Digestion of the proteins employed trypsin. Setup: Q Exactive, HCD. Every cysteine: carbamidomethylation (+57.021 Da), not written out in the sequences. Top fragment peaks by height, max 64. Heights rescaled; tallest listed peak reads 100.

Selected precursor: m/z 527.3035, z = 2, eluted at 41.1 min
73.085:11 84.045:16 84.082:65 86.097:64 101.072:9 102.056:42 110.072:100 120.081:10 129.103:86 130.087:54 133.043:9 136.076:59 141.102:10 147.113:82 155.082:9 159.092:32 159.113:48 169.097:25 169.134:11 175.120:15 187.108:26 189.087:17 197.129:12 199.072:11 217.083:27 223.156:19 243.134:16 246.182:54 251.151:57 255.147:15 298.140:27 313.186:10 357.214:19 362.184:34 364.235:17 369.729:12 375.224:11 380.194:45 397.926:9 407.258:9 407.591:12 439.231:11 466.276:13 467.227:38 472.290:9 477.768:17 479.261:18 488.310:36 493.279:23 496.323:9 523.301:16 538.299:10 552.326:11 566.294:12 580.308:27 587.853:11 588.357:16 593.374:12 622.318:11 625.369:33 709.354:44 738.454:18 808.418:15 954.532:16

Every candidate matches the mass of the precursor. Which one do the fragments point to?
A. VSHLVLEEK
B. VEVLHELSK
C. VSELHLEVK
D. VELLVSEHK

Candidate C: VSELHLEVK. Number of matched b and y ions: 4 for A, 3 for B, 13 for C and 3 for D.

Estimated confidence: 0.99
Peak identities: 147.113 y1; 246.182 y2; 375.224 y3; 488.310 y4; 625.369 y5; 313.186 y5(2+); 738.454 y6; 369.729 y6(2+); 954.532 y8; 477.768 y8(2+); 187.108 b2; 566.294 b5; 808.418 b7; 129.103 y1-H2O; 130.087 y1-NH3; 357.214 y3-H2O; 169.097 b2-H2O; 298.140 b3-H2O; 159.113 a2; 538.299 a5; 189.087 int(SE-CO); 199.072 int(SE-H2O); 217.083 int(SE); 223.156 int(LH-CO); 243.134 int(EL); 251.151 int(LH); 362.184 int(ELH-H2O); 364.235 int(LHL); 380.194 int(ELH); 467.227 int(SELH); 479.261 int(HLEV); 493.279 int(ELHL); 84.045 imm(E-H2O); 84.082 imm(K-NH3); 86.097 imm(L/I); 102.056 imm(E); 110.072 imm(H)